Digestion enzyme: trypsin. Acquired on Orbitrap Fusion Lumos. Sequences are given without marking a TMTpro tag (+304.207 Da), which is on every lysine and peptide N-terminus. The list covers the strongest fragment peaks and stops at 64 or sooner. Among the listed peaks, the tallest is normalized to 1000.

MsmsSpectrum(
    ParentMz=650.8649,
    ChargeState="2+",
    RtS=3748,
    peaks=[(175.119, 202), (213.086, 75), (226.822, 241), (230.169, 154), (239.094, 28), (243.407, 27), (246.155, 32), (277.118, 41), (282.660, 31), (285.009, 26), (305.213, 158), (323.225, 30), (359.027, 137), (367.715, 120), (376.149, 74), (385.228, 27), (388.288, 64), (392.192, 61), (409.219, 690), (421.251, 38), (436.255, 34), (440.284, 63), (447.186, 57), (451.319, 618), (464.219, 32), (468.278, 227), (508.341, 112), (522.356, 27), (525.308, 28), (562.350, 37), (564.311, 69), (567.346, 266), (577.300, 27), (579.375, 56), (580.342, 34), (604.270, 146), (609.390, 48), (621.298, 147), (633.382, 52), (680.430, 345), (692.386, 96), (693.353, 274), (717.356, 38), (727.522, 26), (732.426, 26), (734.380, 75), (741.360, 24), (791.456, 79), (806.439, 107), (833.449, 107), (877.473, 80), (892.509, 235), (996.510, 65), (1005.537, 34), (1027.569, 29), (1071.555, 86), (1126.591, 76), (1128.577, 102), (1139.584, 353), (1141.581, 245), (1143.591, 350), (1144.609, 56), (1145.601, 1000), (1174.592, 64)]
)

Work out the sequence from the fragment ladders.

The precursor at m/z 650.8649, charge 2+, has a neutral mass of 1299.715 Da.

Stepping through the y ions from the C-terminus, beginning from water plus a proton (19.018):
y1 175.119: +156.101 = R
y2 246.155: +71.036 = A
y3 409.219: +163.064 = Y
y5 621.298: +212.079 = a gap (could be D + P, in either order)
y6 734.380: +113.082 = L/I
y7 833.449: +99.069 = V
From the last y ion to the whole peptide (MH+): 467.27 = Y with the terminal +304.21

b fragments, read from the N-terminus, starting with one proton (1.007):
b1 468.278: +467.271 = Y with the terminal +304.21
b2 567.346: +99.068 = V
b3 680.430: +113.084 = L/I
b5 892.509: +212.079 = a gap (could be D + P, in either order)
Remainder from the last b ion to MH+ minus water: 390.20 = a gap, not read here

Sequence with mass gaps: YVL[212.079]YAR. Read L as L or I.

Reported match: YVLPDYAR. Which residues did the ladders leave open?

212.079 = PD (calculated 212.080)
Peptide mass: 1299.715 Da (calculated).

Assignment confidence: confident
Assigned peaks: y1 175.119; y2 246.155; y3 409.219; y5 621.298; y6 734.380; y7 833.449; b1 468.278; b2 567.346; b3 680.430; b5 892.509; y3-NH3 392.192; y5-NH3 604.270; y6-NH3 717.356; a1 440.284; int. PDY 376.149; int. PDYA 447.186; whole tag 305.213